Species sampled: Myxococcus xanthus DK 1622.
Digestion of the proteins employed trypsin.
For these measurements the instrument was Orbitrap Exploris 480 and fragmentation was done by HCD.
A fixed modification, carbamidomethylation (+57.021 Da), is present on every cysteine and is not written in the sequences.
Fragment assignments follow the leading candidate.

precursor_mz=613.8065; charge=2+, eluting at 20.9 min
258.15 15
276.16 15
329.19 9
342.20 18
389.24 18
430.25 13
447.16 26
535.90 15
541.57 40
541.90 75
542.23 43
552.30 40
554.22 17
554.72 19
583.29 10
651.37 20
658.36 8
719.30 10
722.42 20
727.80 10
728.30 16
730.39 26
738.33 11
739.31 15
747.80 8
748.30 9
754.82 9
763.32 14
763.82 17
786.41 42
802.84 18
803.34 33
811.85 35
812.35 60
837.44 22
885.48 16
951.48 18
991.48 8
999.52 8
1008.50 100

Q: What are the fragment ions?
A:
389.24: y3 +IEK
552.30: y4 +Y
651.37: y5 +V
722.42: y6 +A
837.44: y7 +D
951.48: y8 +N
1008.50: y9 +G
258.15: y2-H2O
991.48: y9-NH3

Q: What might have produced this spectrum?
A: AFGNDAVYIEK (very strong, 99%)